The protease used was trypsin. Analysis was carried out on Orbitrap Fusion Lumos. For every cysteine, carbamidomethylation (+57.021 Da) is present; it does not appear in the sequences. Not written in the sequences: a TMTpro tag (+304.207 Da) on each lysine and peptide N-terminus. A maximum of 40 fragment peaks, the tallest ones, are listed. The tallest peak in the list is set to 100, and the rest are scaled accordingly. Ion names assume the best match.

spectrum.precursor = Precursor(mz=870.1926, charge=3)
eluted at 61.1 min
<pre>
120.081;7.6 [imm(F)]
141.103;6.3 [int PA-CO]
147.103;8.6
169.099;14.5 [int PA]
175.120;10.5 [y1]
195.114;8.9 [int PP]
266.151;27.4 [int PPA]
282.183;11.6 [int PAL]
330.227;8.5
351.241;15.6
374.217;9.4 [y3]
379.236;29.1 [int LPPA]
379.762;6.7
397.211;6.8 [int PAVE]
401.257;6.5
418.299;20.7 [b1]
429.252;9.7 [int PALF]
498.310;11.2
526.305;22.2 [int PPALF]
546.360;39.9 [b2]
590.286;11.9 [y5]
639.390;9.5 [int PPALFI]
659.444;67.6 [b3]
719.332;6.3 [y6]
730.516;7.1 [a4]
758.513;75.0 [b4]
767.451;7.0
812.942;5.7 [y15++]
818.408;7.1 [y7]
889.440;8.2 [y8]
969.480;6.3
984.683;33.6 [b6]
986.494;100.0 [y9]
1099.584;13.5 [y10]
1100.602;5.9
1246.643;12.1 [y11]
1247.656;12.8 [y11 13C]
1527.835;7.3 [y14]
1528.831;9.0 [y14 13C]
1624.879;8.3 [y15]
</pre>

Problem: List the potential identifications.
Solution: LQLVLLPPALFIPAVESEAQR (high)

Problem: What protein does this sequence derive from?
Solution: Dipeptidyl peptidase 9 (Dpp9, Q8BVG4), residues 375 to 395.

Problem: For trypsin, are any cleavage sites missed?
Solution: Zero missed sites.

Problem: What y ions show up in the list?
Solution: y1, y3, y5, y6, y7, y8, y9, y10, y11, y14 and y15.

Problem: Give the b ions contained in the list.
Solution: b1, b2, b3, b4 and b6.